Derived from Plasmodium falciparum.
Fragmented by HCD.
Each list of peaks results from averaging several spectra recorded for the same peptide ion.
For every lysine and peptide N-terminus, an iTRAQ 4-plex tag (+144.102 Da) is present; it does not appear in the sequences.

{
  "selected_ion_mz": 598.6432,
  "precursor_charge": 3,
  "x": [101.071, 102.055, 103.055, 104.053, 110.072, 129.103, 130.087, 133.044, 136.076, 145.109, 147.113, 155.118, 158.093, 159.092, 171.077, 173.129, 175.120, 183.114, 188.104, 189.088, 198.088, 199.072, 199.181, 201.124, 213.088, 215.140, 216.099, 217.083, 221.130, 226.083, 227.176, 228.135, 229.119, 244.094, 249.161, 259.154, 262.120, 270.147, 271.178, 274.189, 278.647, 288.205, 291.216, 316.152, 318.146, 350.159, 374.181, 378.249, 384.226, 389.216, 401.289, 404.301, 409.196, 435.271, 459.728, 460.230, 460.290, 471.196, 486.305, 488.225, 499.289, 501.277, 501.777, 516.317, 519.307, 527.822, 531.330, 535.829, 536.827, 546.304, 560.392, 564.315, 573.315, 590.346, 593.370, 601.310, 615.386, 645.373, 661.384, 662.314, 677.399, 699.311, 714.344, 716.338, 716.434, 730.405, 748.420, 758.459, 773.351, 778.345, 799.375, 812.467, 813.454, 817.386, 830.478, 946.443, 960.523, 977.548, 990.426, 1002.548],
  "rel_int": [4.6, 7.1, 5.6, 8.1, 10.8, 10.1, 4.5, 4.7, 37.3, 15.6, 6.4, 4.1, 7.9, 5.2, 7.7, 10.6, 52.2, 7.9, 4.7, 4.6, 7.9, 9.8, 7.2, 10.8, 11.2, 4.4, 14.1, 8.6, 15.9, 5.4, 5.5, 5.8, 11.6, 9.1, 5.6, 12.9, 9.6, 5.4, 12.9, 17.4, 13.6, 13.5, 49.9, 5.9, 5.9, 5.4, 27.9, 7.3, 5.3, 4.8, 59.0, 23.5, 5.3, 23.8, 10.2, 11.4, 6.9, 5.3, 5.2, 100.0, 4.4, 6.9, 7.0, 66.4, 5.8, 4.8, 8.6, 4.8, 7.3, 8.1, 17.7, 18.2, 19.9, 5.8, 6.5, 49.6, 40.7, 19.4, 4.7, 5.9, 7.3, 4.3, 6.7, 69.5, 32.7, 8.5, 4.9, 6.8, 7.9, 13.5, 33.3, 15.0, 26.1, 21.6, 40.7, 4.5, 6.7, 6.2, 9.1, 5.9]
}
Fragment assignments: 488.225 -> b3+, 716.338 -> b5+, 516.317 -> y4+, 401.289 -> y3+, 175.120 -> y1+, 601.310 -> b4+, 830.478 -> y7+, 615.386 -> y5+, 799.375 -> b6-H2O+, 716.434 -> y6+, 374.181 -> b2+, 813.454 -> y7-NH3+, 817.386 -> b6+, 573.315 -> a4+, 145.109 -> cleaved tag, 812.467 -> y7-H2O+, 216.099 -> int. NT, 288.205 -> y2+, 271.178 -> y2-NH3+, 259.154 -> b1+, 229.119 -> int. ID, 460.230 -> a3+, 201.124 -> int. TV, 173.129 -> int. TV-CO, 199.072 -> int. DT-H2O, 262.120 -> int. FN, 217.083 -> int. DT, 198.088 -> int. NT-H2O, 183.114 -> int. TV-H2O, 158.093 -> y1-NH3+, 199.181 -> int. LL-CO, 960.523 -> y8-NH3+, 977.548 -> y8+, 316.152 -> int. TVD, 228.135 -> int. NI, 227.176 -> int. LL, 471.196 -> b3-NH3+, 188.104 -> int. NT-CO, 189.088 -> int. DT-CO, 946.443 -> b7-H2O+, 499.289 -> y4-NH3+, 699.311 -> b5-NH3+
Sequences that fit:
  NDNIDTFNTVDLLR [0.99]
Theoretical neutral mass: 1792.9077 Da
Bonds covered: 13 of 13
Order not shown by the fragments: none